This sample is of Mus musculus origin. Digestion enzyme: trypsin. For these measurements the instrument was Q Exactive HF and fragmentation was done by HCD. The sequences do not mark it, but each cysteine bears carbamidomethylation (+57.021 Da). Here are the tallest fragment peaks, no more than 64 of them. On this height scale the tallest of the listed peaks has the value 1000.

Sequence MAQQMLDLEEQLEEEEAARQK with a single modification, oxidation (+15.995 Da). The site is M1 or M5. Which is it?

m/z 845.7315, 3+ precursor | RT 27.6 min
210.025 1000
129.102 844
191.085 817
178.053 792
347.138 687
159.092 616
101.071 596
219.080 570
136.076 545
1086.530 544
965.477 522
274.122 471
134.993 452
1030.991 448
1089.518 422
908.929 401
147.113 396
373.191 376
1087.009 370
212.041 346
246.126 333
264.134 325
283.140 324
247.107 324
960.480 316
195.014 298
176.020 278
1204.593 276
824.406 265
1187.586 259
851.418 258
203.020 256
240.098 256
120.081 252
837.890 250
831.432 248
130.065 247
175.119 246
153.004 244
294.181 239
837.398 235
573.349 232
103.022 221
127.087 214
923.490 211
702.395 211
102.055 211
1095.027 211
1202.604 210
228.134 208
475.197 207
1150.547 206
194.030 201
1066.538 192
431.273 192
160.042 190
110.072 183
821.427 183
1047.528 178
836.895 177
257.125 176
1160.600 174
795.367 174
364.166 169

Answer: M1 (M(ox)AQQMLDLEEQLEEEEAARQK). Ion(s) b2 at 219.080, b3 at 347.138 and y17(2+) at 1030.991: match for M1, no match for M5.

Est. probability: 0.99
Annotation: {"y1": 147.113, "y3": 431.273, "y5": 573.349, "y6": 702.395, "y7": 831.432, "y8": 960.480, "y9": 1089.518, "y10": 1202.604, "y14(2+)": 851.418, "y15(2+)": 908.929, "y16(2+)": 965.477, "y17(2+)": 1030.991, "y18(2+)": 1095.027, "b2": 219.080, "b3": 347.138, "b4": 475.197, "y1-H2O": 129.102, "y19-NH3(2+)": 1150.547, "b3-CH4SO": 283.140, "a2": 191.085, "internal QML": 373.191, "Imm-Q": 101.071, "Imm-E": 102.055}